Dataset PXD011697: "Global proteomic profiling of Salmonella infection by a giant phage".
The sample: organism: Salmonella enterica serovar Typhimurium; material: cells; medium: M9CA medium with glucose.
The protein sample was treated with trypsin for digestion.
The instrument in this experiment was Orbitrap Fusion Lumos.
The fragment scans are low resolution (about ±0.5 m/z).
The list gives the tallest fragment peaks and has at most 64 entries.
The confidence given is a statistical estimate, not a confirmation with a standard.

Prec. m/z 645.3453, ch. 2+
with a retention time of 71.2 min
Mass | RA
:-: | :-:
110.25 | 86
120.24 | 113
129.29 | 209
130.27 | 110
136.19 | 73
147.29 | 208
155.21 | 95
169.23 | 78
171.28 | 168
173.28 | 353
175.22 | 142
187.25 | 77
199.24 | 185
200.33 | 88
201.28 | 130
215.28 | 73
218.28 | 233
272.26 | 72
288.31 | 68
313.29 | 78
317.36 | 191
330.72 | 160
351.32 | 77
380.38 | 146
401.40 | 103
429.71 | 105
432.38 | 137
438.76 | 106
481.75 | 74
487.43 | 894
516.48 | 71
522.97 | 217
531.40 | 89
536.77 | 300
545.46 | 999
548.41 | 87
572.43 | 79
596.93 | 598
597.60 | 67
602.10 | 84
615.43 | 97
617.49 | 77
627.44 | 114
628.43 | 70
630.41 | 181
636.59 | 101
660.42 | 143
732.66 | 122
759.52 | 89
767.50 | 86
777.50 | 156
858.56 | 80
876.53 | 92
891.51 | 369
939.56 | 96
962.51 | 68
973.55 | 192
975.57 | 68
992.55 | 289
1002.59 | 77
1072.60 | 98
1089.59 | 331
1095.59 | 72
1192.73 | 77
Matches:
* SLPTNFNDILR: 99%
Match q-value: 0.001
Precursor neutral mass: 1288.676 Da
Stretches of unproven order: none
Interpreted peaks:
mz,ion
120.24,F immonium
173.28,a2+
175.22,y1+
201.28,b2+
288.31,y2+
380.38,y6-H2O++
401.40,y3+
516.48,y4+
545.46,y9++
602.10,y10++
630.41,y5+
636.59,parent-H2O++
660.42,b6+
759.52,y6-H2O+
777.50,y6+
891.51,y7+
975.57,y8-NH3+
992.55,y8+
1002.59,b9+
1072.60,y9-NH3+
1089.59,y9+